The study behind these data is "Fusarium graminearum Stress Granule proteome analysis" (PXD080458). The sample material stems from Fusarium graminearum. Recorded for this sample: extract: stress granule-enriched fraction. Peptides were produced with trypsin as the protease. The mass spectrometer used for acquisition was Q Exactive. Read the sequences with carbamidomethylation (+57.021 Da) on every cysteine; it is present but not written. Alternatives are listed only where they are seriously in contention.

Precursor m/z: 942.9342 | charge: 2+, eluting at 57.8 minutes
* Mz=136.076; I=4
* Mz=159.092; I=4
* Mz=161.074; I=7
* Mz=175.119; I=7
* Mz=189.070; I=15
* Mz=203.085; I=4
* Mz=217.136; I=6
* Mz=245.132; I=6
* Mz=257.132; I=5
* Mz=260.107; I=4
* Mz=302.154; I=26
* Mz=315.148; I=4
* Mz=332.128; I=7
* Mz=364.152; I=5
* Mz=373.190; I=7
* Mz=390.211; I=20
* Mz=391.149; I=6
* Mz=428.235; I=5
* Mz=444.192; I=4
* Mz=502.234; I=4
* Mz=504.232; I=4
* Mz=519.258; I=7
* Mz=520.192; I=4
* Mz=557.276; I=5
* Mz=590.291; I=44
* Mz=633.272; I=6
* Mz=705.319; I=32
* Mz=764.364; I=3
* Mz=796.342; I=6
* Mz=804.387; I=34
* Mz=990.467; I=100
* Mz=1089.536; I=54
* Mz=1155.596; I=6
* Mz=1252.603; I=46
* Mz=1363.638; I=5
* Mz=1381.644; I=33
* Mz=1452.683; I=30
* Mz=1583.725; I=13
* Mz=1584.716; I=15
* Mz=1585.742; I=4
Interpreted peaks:
  175.119 y1+ +R
  390.211 y4+ +GGT
  519.258 y5+ +E
  590.291 y6+ +A
  705.319 y7+ +D
  804.387 y8+ +V
  990.467 y9+ +W
  1089.536 y10+ +V
  1252.603 y11+ +Y
  1381.644 y12+ +E
  1452.683 y13+ +A
  1583.725 y14+ +M
  189.070 b2+ +GM
  302.154 b3+ +I
  504.232 b5+ +MA
  633.272 b6+ +E
  796.342 b7+ +Y
  1363.638 y12-H2O+
  161.074 a2+
  203.085 MA internal
  217.136 MI-CO internal
  245.132 MI internal
  332.128 MAE internal
  364.152 AEY internal
  136.076 Imm-Y
  159.092 Imm-W
  1584.716 y14+ M+1
Peptide call: GMIMAEYVWVDAEGGTR (prob. 99%)
Molecular formula: C82H125N21O26S2
Precursor error: -0.4 ppm
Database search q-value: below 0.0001
Order taken from the database: G1-M2, G14-T16